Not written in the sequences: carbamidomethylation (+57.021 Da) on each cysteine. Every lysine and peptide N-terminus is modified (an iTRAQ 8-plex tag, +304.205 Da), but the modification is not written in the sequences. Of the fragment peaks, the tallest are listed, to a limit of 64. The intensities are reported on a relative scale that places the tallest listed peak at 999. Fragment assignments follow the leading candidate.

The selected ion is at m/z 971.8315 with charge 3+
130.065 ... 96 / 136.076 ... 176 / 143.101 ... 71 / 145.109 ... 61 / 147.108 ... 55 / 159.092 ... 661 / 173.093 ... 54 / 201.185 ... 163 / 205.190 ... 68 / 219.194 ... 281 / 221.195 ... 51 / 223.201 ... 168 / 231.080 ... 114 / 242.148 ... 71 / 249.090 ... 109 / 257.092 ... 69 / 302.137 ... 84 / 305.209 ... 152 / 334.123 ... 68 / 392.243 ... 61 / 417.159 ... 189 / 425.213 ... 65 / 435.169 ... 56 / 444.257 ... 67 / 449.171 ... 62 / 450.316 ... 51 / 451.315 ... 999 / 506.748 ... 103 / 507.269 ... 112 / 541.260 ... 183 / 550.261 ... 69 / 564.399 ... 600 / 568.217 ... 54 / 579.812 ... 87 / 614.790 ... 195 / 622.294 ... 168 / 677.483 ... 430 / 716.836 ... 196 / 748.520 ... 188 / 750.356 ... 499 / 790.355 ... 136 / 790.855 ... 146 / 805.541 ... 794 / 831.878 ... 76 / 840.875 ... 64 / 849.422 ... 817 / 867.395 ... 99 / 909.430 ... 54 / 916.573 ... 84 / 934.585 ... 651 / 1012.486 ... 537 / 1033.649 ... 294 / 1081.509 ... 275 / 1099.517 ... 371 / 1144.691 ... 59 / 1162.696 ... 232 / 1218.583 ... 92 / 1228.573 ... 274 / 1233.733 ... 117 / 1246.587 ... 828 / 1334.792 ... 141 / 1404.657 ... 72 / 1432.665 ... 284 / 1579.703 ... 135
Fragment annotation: 451.32: y1+ +K, 564.40: y2+ +I, 677.48: y3+ +L, 748.52: y4+ +A, 805.54: y5+ +G, 934.59: y6+ +E, 1033.65: y7+ +V, 1162.70: y8+ +E, 1233.73: y9+ +A, 1334.79: y10+ +T, 392.24: b1+ +S, 507.27: b2+ +D, 622.29: b3+ +D, 750.36: b5+ +GA, 849.42: b6+ +V, 1012.49: b7+ +Y, 1099.52: b8+ +S, 1246.59: b9+ +F, 1432.67: b10+ +W, 1579.70: b11+ +M(ox), 916.57: y6-H2O+, 1144.69: y8-H2O+, 1081.51: b8-H2O+, 1228.57: b9-H2O+, 1218.58: a9+, 173.09: int(TA), 231.08: int(M(ox)T-H2O), 242.15: int(GAL), 249.09: int(M(ox)T), 334.12: int(WM(ox)), 417.16: int(WM(ox)T-H2O), 435.17: int(WM(ox)T), 449.17: int(M(ox)TAE), 568.22: int(SFWM(ox)), 136.08: Y immonium, 159.09: W immonium, 305.21: cleaved tag
Potential peptides:
1. SDDGAVYSFWM(ox)TAEVEGALIK - firm, 99%
Modified residues: oxidation on M11 | Calculated monoisotopic mass: 2912.4727 Da | Matched intensity: 79% | Bonds covered: 19 of 20 | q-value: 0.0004 | Precursor neutral mass: 2912.473 Da

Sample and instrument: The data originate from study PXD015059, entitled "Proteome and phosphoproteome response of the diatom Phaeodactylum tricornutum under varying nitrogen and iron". Sample: Phaeodactylum tricornutum. Sample details: material: cells. Protease for the digest: trypsin. What were the spectra measured on? LTQ Orbitrap Velos.